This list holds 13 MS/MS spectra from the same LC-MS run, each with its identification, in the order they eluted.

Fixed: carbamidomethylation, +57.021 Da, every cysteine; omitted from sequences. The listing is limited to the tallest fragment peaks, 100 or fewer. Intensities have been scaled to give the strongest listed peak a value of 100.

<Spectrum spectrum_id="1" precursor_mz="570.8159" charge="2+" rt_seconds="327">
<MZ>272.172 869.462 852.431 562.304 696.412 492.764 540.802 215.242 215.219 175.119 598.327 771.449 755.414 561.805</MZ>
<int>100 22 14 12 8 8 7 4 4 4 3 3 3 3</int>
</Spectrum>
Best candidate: VRNVERDPR
Estimated probability: 90%
Chemical formula: C46H81N19O15
Annotated peaks: 175.12 y1, 272.17 y2, 561.81 p-H2O++, 562.30 p-NH3++, 598.33 b5, 852.43 b7-NH3, 869.46 b7

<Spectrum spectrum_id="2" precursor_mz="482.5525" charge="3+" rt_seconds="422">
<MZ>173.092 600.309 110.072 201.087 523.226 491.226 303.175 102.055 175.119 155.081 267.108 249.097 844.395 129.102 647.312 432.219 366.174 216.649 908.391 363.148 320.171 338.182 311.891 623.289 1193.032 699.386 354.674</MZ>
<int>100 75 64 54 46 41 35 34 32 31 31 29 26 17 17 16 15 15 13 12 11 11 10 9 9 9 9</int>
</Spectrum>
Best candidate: AESLHGGM[Oxidation]SQEQR
Estimated probability: 99%
Chemical formula: C56H92N20O23S
Annotated peaks: 102.06 imm. E, 110.07 imm. H, 173.09 a2, 175.12 y1, 201.09 b2, 303.18 y2, 320.17 internal-SLH-H2O, 338.18 internal-SLH, 432.22 y3, 491.23 y9-CH4SO++, 523.23 y9++, 623.29 y11++, 647.31 y5, 844.40 y8-CH4SO, 908.39 y8

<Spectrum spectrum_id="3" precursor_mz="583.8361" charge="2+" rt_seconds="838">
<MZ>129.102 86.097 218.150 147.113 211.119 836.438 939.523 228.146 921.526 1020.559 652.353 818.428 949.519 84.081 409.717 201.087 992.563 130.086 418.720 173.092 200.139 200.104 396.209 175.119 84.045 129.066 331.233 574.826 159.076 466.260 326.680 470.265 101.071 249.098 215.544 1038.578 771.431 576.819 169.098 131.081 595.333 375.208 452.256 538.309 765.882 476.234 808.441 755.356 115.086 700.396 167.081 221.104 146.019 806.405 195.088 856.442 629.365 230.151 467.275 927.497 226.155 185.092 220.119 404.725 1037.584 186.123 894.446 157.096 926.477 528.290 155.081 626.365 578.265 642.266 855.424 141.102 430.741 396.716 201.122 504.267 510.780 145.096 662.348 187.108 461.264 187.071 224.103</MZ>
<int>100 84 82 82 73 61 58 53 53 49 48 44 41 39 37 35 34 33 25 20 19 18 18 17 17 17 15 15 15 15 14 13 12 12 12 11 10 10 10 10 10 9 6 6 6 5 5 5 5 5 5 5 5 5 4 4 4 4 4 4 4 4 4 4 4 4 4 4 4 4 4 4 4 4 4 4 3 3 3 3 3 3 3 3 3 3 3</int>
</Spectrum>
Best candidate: ARPAAAGGPSLAK
Estimated probability: 99%
Chemical formula: C50H87N17O15
Annotated peaks: 84.08 imm. K-NH3, 86.10 imm. L/I, 101.07 internal-AG-CO, 129.07 internal-AG, 129.10 y1-H2O, 130.09 y1-NH3, 141.10 internal-PA-CO, 147.11 y1, 155.08 internal-GP, 157.10 internal-PS-CO, 167.08 internal-PS-H2O, 169.10 internal-PA, 185.09 internal-PS, 200.10 internal-AAG, 200.14 y2-H2O, 201.12 y2-NH3, 211.12 b2-NH3, 218.15 y2, 228.15 b2, 326.68 b8++, 331.23 y3, 375.21 b9++, 409.72 b10-H2O++, 418.72 b10++, 461.26 y11-H2O++, 466.26 b11-H2O++, 467.28 b5, 470.27 y11++, 510.78 b12++, 538.31 b6, 574.83 p-H2O++, 595.33 b7, 629.37 y7, 652.35 b8, 700.40 y8, 771.43 y9, 808.44 a10, 818.43 b10-H2O, 836.44 b10, 921.53 y11-H2O, 939.52 y11, 949.52 b11, 992.56 a12, 1020.56 b12

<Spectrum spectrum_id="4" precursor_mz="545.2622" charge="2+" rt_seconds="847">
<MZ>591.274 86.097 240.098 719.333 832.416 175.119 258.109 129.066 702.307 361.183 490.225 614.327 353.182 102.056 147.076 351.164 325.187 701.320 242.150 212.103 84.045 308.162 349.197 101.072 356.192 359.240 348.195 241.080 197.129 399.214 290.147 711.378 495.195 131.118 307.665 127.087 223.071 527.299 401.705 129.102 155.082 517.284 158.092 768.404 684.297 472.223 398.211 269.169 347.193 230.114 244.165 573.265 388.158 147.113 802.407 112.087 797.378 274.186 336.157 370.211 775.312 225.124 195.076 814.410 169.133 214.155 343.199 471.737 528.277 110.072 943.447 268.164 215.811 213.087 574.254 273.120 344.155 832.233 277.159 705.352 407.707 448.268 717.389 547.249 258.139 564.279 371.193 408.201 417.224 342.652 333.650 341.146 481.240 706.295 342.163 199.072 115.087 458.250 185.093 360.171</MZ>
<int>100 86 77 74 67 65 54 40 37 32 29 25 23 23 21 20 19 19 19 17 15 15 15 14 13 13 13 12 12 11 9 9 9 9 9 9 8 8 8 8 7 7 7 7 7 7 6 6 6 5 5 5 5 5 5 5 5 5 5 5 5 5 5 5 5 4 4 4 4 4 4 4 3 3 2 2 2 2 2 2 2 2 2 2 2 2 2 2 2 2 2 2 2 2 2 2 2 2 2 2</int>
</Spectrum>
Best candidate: EQIQTEADR
Estimated probability: 99%
Chemical formula: C43H72N14O19
Annotated peaks: 84.05 imm. E-H2O, 86.10 imm. L/I, 101.07 imm. Q, 102.06 a1, 112.09 imm. R-NH3, 158.09 y1-NH3, 175.12 y1, 214.16 internal-QI-CO, 230.11 a2, 240.10 b2-H2O, 241.08 b2-NH3, 242.15 internal-QI, 258.11 b2, 273.12 y2-NH3, 290.15 y2, 343.20 a3, 344.16 y3-NH3, 351.16 y6-H2O++, 353.18 b3-H2O, 360.17 y6++, 361.18 y3, 370.21 internal-QIQ, 371.19 b3, 407.71 y7-H2O++, 408.20 y7-NH3++, 471.74 y8-H2O++, 481.24 b4-H2O, 490.23 y4, 573.27 y5-H2O, 591.27 y5, 701.32 y6-H2O, 702.31 y6-NH3, 719.33 y6, 814.41 y7-H2O, 832.42 y7, 943.45 y8-NH3

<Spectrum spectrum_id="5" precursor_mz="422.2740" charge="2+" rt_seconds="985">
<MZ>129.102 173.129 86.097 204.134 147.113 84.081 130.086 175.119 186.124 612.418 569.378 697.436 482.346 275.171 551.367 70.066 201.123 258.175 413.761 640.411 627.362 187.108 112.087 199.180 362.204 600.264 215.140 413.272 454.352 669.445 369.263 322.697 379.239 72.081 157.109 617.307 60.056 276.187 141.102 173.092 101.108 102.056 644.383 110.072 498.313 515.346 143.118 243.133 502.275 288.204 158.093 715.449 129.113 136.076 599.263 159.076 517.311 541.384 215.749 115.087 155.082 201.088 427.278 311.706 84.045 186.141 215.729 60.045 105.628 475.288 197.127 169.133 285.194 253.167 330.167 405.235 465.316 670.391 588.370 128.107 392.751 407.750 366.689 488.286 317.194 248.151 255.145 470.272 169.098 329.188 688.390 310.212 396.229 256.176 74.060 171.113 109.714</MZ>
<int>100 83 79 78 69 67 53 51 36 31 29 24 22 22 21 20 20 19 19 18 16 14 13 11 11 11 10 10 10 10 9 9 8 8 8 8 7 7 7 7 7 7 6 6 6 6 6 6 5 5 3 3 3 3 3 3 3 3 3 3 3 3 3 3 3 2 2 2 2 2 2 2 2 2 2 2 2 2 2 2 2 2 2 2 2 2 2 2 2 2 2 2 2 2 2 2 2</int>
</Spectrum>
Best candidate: RVLLSAGK
Estimated probability: 99%
Chemical formula: C37H70N12O10
Annotated peaks: 60.05 imm. S, 72.08 imm. V, 84.08 imm. K-NH3, 86.10 imm. L/I, 101.11 imm. K, 112.09 imm. R-NH3, 129.10 y1-H2O, 129.11 a1, 130.09 y1-NH3, 147.11 y1, 159.08 internal-SA, 173.09 y4-NH3++, 173.13 internal-LS-CO, 186.12 y2-H2O, 187.11 y2-NH3, 201.12 internal-LS, 204.13 y2, 256.18 b2, 275.17 y3, 276.19 b5-H2O++, 285.19 b5++, 311.71 b6-H2O++, 362.20 y4, 369.26 b3, 413.27 p-H2O++, 413.76 p-NH3++, 454.35 a4, 465.32 b4-NH3, 475.29 y5, 482.35 b4, 541.38 a5, 551.37 b5-H2O, 569.38 b5, 588.37 y6, 612.42 a6, 640.41 b6, 669.45 a7, 697.44 b7

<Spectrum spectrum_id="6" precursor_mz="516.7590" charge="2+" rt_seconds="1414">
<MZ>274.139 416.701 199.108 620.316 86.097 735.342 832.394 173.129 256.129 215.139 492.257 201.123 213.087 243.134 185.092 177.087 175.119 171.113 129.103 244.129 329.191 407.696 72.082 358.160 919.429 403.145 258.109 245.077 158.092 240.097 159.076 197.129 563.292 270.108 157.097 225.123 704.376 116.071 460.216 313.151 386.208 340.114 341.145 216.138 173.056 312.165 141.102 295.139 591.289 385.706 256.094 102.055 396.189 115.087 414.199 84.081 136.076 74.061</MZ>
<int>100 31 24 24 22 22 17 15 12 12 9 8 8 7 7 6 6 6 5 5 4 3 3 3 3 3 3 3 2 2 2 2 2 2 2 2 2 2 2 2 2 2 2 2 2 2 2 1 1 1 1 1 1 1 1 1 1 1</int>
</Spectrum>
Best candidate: ISPDGAYGPR
Estimated probability: 99%
Chemical formula: C45H69N13O15
Annotated peaks: 86.10 imm. L/I, 136.08 imm. Y, 157.10 internal-SP-CO, 158.09 y1-NH3, 173.06 internal-DG, 173.13 a2, 175.12 y1, 185.09 internal-SP, 201.12 b2, 213.09 internal-PD, 270.11 internal-PDG, 312.17 y3-NH3, 329.19 y3, 341.15 internal-PDGA, 407.70 y8-H2O++, 416.70 y8++, 460.22 y9++, 492.26 y4, 563.29 y5, 620.32 y6, 735.34 y7, 832.39 y8, 919.43 y9

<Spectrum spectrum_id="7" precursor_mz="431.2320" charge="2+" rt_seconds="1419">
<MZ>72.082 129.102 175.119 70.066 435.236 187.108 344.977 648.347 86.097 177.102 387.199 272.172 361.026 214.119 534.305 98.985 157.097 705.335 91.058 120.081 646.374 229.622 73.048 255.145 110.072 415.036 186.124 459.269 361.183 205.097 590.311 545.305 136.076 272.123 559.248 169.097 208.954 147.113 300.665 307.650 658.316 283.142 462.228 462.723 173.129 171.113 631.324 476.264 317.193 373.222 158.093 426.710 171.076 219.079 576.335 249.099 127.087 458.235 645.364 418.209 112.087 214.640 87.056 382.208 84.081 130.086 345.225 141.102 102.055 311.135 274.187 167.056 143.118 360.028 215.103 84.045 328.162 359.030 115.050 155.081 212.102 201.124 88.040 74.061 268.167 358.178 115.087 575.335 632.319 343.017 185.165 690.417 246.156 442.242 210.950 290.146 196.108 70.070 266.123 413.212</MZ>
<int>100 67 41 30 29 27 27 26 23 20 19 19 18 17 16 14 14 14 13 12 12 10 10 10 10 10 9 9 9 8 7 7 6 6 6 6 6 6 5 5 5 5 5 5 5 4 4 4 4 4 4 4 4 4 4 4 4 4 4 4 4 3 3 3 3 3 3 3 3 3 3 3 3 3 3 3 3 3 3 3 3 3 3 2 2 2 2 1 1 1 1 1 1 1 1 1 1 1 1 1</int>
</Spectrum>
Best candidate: GGVNVYPR
Estimated probability: 99%
Chemical formula: C38H60N12O11
Annotated peaks: 70.07 imm. P, 72.08 imm. V, 87.06 a2, 112.09 imm. R-NH3, 115.05 b2, 136.08 imm. Y, 158.09 y1-NH3, 175.12 y1, 186.12 a3, 196.11 b3-H2O, 214.12 b3, 255.15 y2-NH3, 272.17 y2, 311.14 b4-NH3, 328.16 b4, 418.21 y3-NH3, 435.24 y3, 534.31 y4, 631.32 y5-NH3, 648.35 y5

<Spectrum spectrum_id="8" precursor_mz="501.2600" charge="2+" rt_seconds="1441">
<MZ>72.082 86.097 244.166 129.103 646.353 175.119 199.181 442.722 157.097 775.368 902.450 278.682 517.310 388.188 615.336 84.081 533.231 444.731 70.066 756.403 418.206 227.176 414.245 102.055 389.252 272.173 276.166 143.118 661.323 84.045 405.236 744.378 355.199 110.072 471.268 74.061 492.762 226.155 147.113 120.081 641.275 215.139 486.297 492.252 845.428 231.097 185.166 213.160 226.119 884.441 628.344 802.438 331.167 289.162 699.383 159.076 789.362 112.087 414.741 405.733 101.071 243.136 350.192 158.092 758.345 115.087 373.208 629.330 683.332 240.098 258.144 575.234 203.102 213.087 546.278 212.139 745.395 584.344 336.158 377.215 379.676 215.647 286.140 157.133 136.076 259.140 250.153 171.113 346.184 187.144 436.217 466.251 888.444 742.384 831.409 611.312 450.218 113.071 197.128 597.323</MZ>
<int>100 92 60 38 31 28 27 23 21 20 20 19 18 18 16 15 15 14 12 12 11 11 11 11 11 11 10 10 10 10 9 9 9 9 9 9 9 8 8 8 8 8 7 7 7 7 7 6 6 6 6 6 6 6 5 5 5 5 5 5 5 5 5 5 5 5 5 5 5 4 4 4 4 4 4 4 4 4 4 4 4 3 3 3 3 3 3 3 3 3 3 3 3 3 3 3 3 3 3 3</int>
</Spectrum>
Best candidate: VGTEELEPK
Estimated probability: 99%
Chemical formula: C43H72N10O17
Annotated peaks: 70.07 imm. P, 72.08 imm. V, 74.06 imm. T, 84.05 imm. E-H2O, 84.08 imm. K-NH3, 86.10 imm. L/I, 102.06 imm. E, 129.10 a2, 147.11 y1, 157.10 b2, 159.08 internal-GT, 203.10 internal-TE-CO, 213.09 internal-TE-H2O, 215.14 internal-EL-CO, 226.16 y2-H2O, 231.10 internal-TE, 243.14 internal-EL, 244.17 y2, 258.14 b3, 355.20 y3-H2O, 373.21 y3, 442.72 y8-H2O++, 486.30 y4, 492.25 p-H2O++, 597.32 y5-H2O, 611.31 b6-H2O, 615.34 y5, 744.38 y6, 845.43 y7, 884.44 y8-H2O, 902.45 y8

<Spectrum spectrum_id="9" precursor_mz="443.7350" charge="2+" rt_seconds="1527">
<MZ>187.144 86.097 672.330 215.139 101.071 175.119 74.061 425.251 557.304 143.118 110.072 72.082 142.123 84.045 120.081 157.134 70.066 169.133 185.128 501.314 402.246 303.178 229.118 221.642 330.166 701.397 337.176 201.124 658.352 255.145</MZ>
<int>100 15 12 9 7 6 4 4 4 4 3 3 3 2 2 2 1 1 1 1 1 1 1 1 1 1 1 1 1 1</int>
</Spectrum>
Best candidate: TIDDPGLR
Estimated probability: 99%
Chemical formula: C37H63N11O14
Annotated peaks: 70.07 imm. P, 74.06 a1, 86.10 imm. L/I, 175.12 y1, 187.14 a2, 201.12 internal-ID-CO, 215.14 b2, 221.64 y4++, 229.12 internal-ID, 330.17 b3, 425.25 y4-NH3, 557.30 y5, 672.33 y6

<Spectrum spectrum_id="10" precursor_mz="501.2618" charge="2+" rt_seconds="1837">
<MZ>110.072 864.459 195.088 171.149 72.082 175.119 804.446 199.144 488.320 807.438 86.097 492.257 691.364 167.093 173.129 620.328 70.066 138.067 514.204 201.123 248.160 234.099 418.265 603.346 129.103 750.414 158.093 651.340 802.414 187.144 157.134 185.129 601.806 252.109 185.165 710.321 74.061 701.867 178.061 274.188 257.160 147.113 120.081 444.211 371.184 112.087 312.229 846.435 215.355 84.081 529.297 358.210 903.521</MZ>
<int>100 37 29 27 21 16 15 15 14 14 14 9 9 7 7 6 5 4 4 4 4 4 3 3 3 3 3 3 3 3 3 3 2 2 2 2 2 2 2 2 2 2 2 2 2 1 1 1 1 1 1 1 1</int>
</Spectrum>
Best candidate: HGGFDLTVR
Estimated probability: 99%
Chemical formula: C44H68N14O13
Annotated peaks: 72.08 imm. V, 74.06 imm. T, 86.10 imm. L/I, 110.07 imm. H, 112.09 imm. R-NH3, 120.08 imm. F, 158.09 y1-NH3, 167.09 a2, 173.13 internal-TV-CO, 175.12 y1, 195.09 b2, 201.12 internal-TV, 234.10 b3-H2O, 252.11 b3, 257.16 y2-NH3, 274.19 y2, 358.21 y3-NH3, 488.32 y4, 492.26 p-H2O++, 514.20 b5, 603.35 y5, 710.32 b7-H2O, 750.41 y6, 807.44 y7, 864.46 y8
Probably mixed in: VVLASDGITK (2+, m/z 501.79): 147.11 y1, 199.14 b2, 248.16 y2, 312.23 b3, 418.27 y4, 620.33 y6, 691.36 y7, 804.45 y8, 903.52 y9

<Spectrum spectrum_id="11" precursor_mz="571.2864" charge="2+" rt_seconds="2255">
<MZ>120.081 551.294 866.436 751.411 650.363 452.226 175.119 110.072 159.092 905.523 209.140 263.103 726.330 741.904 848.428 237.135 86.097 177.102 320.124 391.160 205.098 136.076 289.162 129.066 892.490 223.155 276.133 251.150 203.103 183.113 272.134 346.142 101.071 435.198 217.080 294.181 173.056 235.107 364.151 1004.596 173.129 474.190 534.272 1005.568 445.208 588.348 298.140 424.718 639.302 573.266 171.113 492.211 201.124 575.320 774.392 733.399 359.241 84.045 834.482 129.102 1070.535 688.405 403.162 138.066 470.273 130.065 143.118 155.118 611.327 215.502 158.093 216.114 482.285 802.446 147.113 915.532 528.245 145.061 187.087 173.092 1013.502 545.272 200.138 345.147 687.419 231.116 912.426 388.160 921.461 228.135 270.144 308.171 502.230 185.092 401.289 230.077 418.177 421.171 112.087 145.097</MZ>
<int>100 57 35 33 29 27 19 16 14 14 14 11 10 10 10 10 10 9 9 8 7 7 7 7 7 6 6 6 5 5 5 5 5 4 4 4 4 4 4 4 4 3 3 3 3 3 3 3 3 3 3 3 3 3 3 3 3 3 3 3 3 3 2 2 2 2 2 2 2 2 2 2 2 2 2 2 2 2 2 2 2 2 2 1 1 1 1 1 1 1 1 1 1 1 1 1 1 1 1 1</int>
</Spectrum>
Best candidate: AGFDTVVYNR
Estimated probability: 99%
Chemical formula: C51H76N14O16
Annotated peaks: 101.07 a2, 112.09 imm. R-NH3, 120.08 imm. F, 129.07 b2, 136.08 imm. Y, 158.09 y1-NH3, 173.13 internal-TV-CO, 175.12 y1, 177.10 internal-GF-CO, 183.11 internal-TV-H2O, 201.12 internal-TV, 205.10 internal-GF, 217.08 internal-DT, 235.11 internal-FD-CO, 263.10 internal-FD, 272.13 y2-NH3, 276.13 b3, 289.16 y2, 320.12 internal-GFD, 346.14 internal-FDT-H2O, 364.15 internal-FDT, 391.16 b4, 421.17 internal-GFDT, 424.72 y7-H2O++, 435.20 y3-NH3, 452.23 y3, 492.21 b5, 534.27 y4-NH3, 551.29 y4, 573.27 b6-H2O, 650.36 y5, 733.40 y6-H2O, 751.41 y6, 848.43 y7-H2O, 866.44 y7, 1013.50 y8, 1070.54 y9
Probably mixed in: TPYNESVFYEAHVR (3+, m/z 571.27): 482.29 y4, 611.33 y5, 774.39 y6, 921.46 y7

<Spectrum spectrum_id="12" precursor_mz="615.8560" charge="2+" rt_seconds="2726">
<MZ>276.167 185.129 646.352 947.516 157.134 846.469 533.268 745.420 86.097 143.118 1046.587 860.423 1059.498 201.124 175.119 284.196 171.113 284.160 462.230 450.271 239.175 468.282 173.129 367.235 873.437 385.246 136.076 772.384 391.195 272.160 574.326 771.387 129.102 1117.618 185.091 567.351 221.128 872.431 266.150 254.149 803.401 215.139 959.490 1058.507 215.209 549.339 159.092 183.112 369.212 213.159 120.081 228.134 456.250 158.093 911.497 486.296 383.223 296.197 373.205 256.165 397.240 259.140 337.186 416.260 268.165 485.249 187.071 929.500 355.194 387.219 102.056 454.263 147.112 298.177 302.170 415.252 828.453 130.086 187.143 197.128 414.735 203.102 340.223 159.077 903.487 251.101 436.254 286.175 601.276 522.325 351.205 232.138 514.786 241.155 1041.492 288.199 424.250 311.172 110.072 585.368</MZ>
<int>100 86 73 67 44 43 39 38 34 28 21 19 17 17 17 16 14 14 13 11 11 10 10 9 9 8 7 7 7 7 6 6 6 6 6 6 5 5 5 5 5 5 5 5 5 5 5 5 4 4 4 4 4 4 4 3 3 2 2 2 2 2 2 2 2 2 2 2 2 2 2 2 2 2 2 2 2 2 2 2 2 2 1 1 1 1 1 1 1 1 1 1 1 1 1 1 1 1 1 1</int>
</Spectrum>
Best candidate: LAVTTVLAADTR
Estimated probability: 99%
Chemical formula: C53H95N15O18
Annotated peaks: 86.10 imm. L/I, 143.12 internal-AV-CO, 157.13 a2, 158.09 y1-NH3, 159.08 internal-AD-CO, 171.11 internal-AV, 173.13 internal-VT-CO, 175.12 y1, 183.11 internal-VT-H2O, 185.09 internal-TT-H2O, 185.13 b2, 187.07 internal-AD, 201.12 internal-VT, 203.10 internal-TT, 213.16 internal-VL, 254.15 internal-AVT-H2O, 256.17 internal-LAA, 259.14 y2-NH3, 272.16 internal-AVT, 276.17 y2, 284.16 internal-VTT-H2O, 284.20 b3, 302.17 internal-VTT, 367.24 b4-H2O, 373.21 internal-AVTT, 385.25 b4, 391.20 y3, 414.74 y8-H2O++, 415.25 internal-TTVL, 462.23 y4, 468.28 b5-H2O, 486.30 b5, 514.79 y10-H2O++, 533.27 y5, 567.35 b6-H2O, 585.37 b6, 646.35 y6, 745.42 y7, 828.45 y8-H2O, 846.47 y8, 929.50 y9-H2O, 947.52 y9, 1046.59 y10, 1117.62 y11

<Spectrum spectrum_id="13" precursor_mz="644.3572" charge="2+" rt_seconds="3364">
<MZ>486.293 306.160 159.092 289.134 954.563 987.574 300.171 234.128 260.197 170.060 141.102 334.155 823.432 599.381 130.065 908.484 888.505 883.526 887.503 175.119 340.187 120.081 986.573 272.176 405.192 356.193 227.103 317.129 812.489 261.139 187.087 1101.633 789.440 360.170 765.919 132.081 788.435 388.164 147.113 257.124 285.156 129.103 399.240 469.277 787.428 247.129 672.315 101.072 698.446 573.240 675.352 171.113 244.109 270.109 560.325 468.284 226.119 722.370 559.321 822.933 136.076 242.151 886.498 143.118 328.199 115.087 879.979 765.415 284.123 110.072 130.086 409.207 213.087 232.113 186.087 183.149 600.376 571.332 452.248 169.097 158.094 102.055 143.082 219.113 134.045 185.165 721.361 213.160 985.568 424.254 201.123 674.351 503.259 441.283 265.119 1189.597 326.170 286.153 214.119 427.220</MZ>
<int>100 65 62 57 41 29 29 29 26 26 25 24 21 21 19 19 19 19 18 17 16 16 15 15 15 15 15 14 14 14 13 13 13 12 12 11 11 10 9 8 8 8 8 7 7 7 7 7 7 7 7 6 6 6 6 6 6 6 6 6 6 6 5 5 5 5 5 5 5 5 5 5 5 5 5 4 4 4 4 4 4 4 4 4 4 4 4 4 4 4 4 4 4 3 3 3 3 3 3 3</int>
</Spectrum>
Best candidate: WFAANVLPELK
Estimated probability: 99%
Chemical formula: C63H94N14O15
Annotated peaks: 102.06 imm. E, 120.08 imm. F, 129.10 y1-H2O, 130.09 y1-NH3, 147.11 y1, 159.09 imm. W, 257.12 internal-AAN, 260.20 y2, 285.16 internal-ANV, 306.16 a2, 334.16 b2, 340.19 internal-LPE, 356.19 internal-AANV, 405.19 b3, 424.25 internal-NVLP, 468.28 y4-H2O, 486.29 y4, 573.24 b5-NH3, 599.38 y5, 672.32 b6-NH3, 698.45 y6, 812.49 y7, 883.53 y8, 954.56 y9, 1101.63 y10
Probably mixed in: LWVVIDEAALR (2+, m/z 642.87): 175.12 y1, 300.17 b2, 399.24 b3, 559.32 y5, 674.35 y6, 787.43 y7, 886.50 y8, 985.57 y9

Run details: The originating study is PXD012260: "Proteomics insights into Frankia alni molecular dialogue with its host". Sample species: Frankia alni ACN14a. Recorded for this sample: strain: ACN14a. Enzyme: trypsin. Instrument = Q Exactive.